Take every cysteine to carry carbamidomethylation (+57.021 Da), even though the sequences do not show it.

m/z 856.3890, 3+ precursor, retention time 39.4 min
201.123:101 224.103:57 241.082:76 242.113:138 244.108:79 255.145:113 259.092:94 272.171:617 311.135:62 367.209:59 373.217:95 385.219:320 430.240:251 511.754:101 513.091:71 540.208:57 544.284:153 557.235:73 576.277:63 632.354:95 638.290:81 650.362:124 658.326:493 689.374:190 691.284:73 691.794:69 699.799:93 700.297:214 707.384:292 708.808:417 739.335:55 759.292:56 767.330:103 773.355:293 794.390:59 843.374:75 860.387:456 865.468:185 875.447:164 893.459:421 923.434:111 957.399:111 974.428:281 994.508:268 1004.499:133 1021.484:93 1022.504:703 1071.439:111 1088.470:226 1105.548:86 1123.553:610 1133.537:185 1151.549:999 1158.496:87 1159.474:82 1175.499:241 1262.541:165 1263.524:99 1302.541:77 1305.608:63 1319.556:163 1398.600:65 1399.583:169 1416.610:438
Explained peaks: 272.171 (y2 +PR) | 373.217 (y3 +T) | 430.240 (y4 +G) | 544.284 (y5 +N) | 658.326 (y6 +N) | 773.355 (y7 +D) | 860.387 (y8 +S) | 974.428 (y9 +N) | 1088.470 (y10 +N) | 1175.499 (y11 +S) | 1262.541 (y12 +S) | 1319.556 (y13 +G) | 1416.610 (y14 +P) | 708.808 (y14++) | 385.219 (b3 +EVR) | 650.362 (b6 +PPA) | 707.384 (b7 +G) | 893.459 (b8 +W) | 1022.504 (b9 +E) | 511.754 (b9++) | 1151.549 (b10 +E) | 576.277 (b10++) | 255.145 (y2-NH3) | 957.399 (y9-NH3) | 1071.439 (y10-NH3) | 1302.541 (y13-NH3) | 1398.600 (y14-H2O) | 1399.583 (y14-NH3) | 699.799 (y14-H2O++) | 700.297 (y14-NH3++) | 367.209 (b3-H2O) | 632.354 (b6-H2O) | 689.374 (b7-H2O) | 875.447 (b8-H2O) | 1004.499 (b9-H2O) | 1133.537 (b10-H2O) | 201.123 (a2) | 865.468 (a8) | 994.508 (a9) | 1123.553 (a10) | 224.103 (int PGS-H2O) | 241.082 (int EE-H2O) | 242.113 (int PGS) | 244.108 (int GW) | 259.092 (int EE) | 557.235 (int PGSSNN) | 638.290 (int PPAGWE)
Rank 1: EVRPPAGWEEPGSSNNSDNNGTPR
Confidence: 99%
Modifications: none; Molecular formula: C105H159N35O41; Monoisotopic mass: 2566.1433 Da; Mass error: +0.7 ppm; Order taken from the database: E1-R3, P4-A6, P23-R24

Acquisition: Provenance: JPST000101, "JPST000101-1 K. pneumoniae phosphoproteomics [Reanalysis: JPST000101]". Sample organism: Klebsiella pneumoniae. Sample conditions: extract: phosphopeptide enrichment. Cleavage enzyme: trypsin. Instrument: TripleTOF 5600.